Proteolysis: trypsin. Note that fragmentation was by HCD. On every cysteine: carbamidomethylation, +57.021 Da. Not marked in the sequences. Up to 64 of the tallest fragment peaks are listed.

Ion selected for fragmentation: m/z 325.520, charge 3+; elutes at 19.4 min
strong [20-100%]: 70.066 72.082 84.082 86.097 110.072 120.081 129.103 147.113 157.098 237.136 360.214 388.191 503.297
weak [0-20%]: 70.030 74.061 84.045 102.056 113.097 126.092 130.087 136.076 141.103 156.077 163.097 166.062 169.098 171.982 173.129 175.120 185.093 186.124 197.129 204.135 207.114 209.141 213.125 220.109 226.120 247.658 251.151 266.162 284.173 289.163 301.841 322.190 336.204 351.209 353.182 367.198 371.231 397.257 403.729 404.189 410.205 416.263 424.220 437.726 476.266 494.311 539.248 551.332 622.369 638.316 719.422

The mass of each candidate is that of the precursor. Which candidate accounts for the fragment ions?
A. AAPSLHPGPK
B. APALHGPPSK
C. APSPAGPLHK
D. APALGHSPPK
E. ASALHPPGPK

Final answer: C, APSPAGPLHK.

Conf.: near certain, 99%
Assigned peaks: 70.07 -> immonium P, 74.06 -> y1^2, 84.08 -> immonium K-NH3, 86.10 -> immonium L/I, 110.07 -> immonium H, 129.10 -> y1-H2O, 130.09 -> y1-NH3, 141.10 -> a2, 147.11 -> y1, 169.10 -> b2, 226.12 -> internal-PAG, 247.66 -> y4^2, 266.16 -> y2-H2O, 284.17 -> y2, 301.84 -> y9^3, 353.18 -> b4, 360.21 -> y7^2, 397.26 -> y3, 403.73 -> y8^2, 410.21 -> internal-PSPAG, 424.22 -> b5, 494.31 -> y4, 551.33 -> y5, 622.37 -> y6, 719.42 -> y7